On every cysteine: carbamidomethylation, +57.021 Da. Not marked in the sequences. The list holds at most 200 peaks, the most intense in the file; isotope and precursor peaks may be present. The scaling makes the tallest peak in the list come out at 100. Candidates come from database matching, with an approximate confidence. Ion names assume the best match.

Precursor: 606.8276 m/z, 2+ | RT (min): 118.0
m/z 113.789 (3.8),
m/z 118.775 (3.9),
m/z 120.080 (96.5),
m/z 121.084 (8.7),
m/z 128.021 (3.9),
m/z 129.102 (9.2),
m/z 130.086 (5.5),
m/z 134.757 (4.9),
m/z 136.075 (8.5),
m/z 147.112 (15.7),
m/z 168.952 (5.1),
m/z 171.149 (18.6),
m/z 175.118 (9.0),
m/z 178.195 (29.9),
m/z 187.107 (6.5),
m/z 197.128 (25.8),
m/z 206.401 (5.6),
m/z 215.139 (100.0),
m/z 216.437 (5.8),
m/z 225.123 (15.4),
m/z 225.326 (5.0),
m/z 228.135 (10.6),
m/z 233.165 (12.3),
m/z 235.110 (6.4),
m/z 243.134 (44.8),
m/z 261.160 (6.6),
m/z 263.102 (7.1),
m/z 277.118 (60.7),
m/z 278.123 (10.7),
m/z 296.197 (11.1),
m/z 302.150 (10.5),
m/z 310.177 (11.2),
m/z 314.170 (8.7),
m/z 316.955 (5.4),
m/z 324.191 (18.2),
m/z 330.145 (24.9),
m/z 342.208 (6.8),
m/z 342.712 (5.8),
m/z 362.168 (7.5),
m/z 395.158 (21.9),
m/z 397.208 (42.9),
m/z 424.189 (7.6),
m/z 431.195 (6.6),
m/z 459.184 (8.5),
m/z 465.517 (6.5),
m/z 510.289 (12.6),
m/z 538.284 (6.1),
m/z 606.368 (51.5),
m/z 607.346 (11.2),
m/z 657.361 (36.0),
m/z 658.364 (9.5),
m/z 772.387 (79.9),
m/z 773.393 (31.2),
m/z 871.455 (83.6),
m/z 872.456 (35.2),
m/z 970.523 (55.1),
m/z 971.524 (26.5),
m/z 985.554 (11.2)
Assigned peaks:
  215.14 a(2)
  120.08 F immonium
  871.46 y(7)
  772.39 y(6)
  970.52 y(8)
  243.13 b(2)
  397.21 y(3)
  657.36 y(5)
  872.46 y(7) M+1
  773.39 y(6) M+1
  971.52 y(8) M+1
  324.19 b(3)-H2O
  147.11 y(1)
  225.12 b(2)-H2O
  510.29 y(4)
  233.17 FL-CO internal
  310.18 y(2)
  658.36 y(5) M+1
  129.10 y(1)-H2O
  121.08 F immonium M+1
  314.17 VVD internal
  136.08 Y immonium
  263.10 DF internal
  261.16 FL internal
  235.11 DF-CO internal
  538.28 b(5)-H2O
  130.09 y(1)-NH3
First choice: ELVVDFLSYK (prob. 0.99)
Chemical formula: C58H89N11O17; Calculated mass: 1211.6438 Da; Share of listed intensity explained: 66%; Bonds covered: 8 of 9; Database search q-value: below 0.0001; Source protein: Bcl-2-like protein 1 (BCL2L1, Q07817); Position in protein: 7-16; Protein's organism: Homo sapiens; Neutral mass: 1211.641 Da

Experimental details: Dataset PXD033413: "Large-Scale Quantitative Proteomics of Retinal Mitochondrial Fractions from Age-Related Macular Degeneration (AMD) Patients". Sample from Homo sapiens. Recorded for this sample: material: retinal pigment epithelium, organelle-enriched fraction; clinical group: no AMD (Minnesota Grading System stage 1). Enzymatic digestion was performed using trypsin. Spectra from Orbitrap Fusion Lumos.